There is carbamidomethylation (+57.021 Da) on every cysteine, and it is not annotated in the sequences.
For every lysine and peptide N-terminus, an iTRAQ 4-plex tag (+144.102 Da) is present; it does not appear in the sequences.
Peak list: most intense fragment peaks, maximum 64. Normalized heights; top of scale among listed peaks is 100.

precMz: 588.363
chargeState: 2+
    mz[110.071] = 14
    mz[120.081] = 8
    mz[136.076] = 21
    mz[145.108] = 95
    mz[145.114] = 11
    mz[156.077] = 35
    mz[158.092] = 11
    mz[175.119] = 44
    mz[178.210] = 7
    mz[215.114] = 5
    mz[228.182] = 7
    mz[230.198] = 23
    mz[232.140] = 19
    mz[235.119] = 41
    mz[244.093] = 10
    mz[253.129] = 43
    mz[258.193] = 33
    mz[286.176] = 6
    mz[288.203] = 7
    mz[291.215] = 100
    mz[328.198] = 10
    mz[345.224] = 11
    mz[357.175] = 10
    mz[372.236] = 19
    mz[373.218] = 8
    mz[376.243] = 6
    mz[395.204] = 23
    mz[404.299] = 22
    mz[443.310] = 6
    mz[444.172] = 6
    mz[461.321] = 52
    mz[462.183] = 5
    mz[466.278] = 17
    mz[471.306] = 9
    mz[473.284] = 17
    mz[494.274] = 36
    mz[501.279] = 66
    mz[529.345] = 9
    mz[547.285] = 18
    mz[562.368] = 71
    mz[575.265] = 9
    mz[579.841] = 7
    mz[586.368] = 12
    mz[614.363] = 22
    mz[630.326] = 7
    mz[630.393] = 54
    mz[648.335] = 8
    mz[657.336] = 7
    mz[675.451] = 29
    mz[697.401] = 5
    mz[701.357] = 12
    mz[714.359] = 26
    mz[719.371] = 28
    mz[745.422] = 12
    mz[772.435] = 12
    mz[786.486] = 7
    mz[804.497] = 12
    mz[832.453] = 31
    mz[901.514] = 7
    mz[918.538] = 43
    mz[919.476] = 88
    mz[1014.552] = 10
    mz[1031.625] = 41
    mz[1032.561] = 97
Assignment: INELTGIK
Estimated confidence: 99%
Modifications: only the fixed ones; Chemical formula: C47[13C]6H94N12[15N]2O15; Monoisotopic mass: 1174.7165 Da; Bonds covered: 7 of 7; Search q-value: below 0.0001; Protein: 26S proteasome regulatory subunit 7 (Psmc2, P46471); Taxon: Mus musculus; Observed mass: 1174.711 Da; Order taken from the database: none
Interpreted peaks: 291.215: y1+; 404.299: y2+; 461.321: y3+; 562.368: y4+; 675.451: y5+; 804.497: y6+; 918.538: y7+; 258.193: b1+; 372.236: b2+; 501.279: b3+; 614.363: b4+; 772.435: b6+; 443.310: y3-H2O+; 786.486: y6-H2O+; 901.514: y7-NH3+; 697.401: b5-H2O+; 230.198: a1+; 473.284: a3+; 586.368: a4+; 357.175: internal NEL; 145.108: intact tag

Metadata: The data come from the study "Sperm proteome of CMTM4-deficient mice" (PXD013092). Sample organism: Mus musculus. Experimental condition: material: sperm; itraq mix: Cmtm4 knockout and wild type. Peptides were produced with trypsin as the protease. Spectra were acquired on Q Exactive.